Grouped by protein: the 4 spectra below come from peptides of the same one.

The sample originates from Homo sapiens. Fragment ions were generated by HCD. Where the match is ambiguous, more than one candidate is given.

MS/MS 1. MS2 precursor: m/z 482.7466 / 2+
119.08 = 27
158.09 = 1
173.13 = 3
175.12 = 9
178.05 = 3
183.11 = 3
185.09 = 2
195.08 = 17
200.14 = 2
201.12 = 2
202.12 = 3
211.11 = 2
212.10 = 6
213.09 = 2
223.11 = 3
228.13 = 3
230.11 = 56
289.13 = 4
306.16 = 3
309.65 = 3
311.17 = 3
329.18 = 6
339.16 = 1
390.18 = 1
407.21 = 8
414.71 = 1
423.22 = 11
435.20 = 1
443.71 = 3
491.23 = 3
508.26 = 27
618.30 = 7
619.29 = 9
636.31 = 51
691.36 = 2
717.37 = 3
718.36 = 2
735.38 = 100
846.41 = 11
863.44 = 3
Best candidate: TQVQTTMR (99%)
Marked peaks: 158.09 (y1-NH3), 175.12 (y1), 200.14 (internal-QV-CO), 202.12 (a2), 212.10 (b2-H2O), 213.09 (b2-NH3), 228.13 (internal-QV), 230.11 (b2), 289.13 (y2-NH3), 306.16 (y2), 309.65 (y5-H2O 2+), 311.17 (b3-H2O), 329.18 (b3), 390.18 (y3-NH3), 407.21 (y3), 423.22 (y7-H2O 2+), 491.23 (y4-NH3), 508.26 (y4), 618.30 (y5-H2O), 619.29 (y5-NH3), 636.31 (y5), 717.37 (y6-H2O), 735.38 (y6), 846.41 (y7-NH3), 863.44 (y7)

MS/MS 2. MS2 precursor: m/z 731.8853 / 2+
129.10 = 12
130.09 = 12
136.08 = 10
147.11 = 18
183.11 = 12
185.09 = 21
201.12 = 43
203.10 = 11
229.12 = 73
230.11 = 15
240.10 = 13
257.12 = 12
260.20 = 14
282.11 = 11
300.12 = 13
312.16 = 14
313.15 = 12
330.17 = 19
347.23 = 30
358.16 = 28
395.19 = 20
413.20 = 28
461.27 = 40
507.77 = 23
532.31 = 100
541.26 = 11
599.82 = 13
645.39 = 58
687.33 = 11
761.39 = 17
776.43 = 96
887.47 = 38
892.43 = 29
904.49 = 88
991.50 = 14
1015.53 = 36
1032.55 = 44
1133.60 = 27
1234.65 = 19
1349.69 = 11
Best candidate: LDTTQQMIANSLK (99%)
Marked peaks: 129.10 (y1-H2O), 130.09 (y1-NH3), 147.11 (y1), 185.09 (internal-TT-H2O), 201.12 (a2), 203.10 (internal-TT), 229.12 (b2), 230.11 (internal-TQ), 257.12 (internal-QQ), 260.20 (y2), 312.16 (b3-H2O), 330.17 (b3), 347.23 (y3), 413.20 (b4-H2O), 461.27 (y4), 507.77 (y9-H2O 2+), 532.31 (y5), 541.26 (b5-H2O), 645.39 (y6), 687.33 (b6), 776.43 (y7), 887.47 (y8-NH3), 904.49 (y8), 1015.53 (y9-NH3), 1032.55 (y9), 1133.60 (y10), 1234.65 (y11)

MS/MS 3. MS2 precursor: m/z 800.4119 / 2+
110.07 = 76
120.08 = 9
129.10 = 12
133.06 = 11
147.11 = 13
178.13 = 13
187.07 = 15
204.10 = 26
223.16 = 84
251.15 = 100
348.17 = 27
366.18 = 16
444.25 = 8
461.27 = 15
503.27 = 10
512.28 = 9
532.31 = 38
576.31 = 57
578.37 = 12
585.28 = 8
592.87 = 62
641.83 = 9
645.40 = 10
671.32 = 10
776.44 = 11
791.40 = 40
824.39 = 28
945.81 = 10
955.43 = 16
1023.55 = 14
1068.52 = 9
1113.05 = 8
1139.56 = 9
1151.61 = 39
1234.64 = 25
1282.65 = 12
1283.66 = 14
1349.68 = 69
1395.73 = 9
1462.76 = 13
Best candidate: HLDTTQQMIANSLK (99%)
Marked peaks: 110.07 (immonium H), 129.10 (y1-H2O), 147.11 (y1), 223.16 (a2), 251.15 (b2), 348.17 (b3-H2O), 366.18 (b3), 444.25 (y4-NH3), 461.27 (y4), 532.31 (y5), 645.40 (y6), 776.44 (y7), 791.40 (parent-H2O 2+), 824.39 (b7), 955.43 (b8), 1068.52 (b9), 1139.56 (b10), 1234.64 (y11), 1349.68 (y12), 1462.76 (y13)

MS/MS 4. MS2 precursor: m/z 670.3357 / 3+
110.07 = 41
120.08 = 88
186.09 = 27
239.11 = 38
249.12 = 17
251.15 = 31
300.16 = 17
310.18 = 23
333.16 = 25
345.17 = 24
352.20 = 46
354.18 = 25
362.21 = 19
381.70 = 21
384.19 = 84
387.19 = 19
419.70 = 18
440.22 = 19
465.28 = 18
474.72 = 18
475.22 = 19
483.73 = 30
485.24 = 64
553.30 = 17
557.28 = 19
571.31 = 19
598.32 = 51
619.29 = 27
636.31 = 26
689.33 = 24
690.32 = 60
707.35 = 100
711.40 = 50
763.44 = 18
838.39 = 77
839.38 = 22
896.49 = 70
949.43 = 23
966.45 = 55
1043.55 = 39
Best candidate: QLHEQAMQFGQLLTHLD (99%)
Marked peaks: 110.07 (immonium H), 120.08 (immonium F), 186.09 (internal-GQ), 239.11 (internal-TH), 251.15 (internal-LH), 333.16 (internal-QFG), 345.17 (b6-H2O 2+), 352.20 (internal-LTH), 354.18 (b6 2+), 384.19 (y3), 419.70 (b7 2+), 465.28 (internal-LLTH), 474.72 (b8-H2O 2+), 475.22 (b8-H2O 2+ iso1), 483.73 (b8 2+), 485.24 (y4), 598.32 (y5), 619.29 (b5-NH3), 636.31 (b5), 689.33 (b6-H2O), 690.32 (b6-NH3), 707.35 (b6), 711.40 (y6), 838.39 (b7), 896.49 (y8), 966.45 (b8), 1043.55 (y9)

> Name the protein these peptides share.
Dynactin subunit 2 (DCTN2, Q13561).

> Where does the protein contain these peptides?
QLHEQAMQFGQLLTHLD (338-354), HLDTTQQMIANSLK (352-365), LDTTQQMIANSLK (353-365), TQVQTTMR (372-379).

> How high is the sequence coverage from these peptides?
The sequence coverage is 36 of 401 residues, equal to 9%.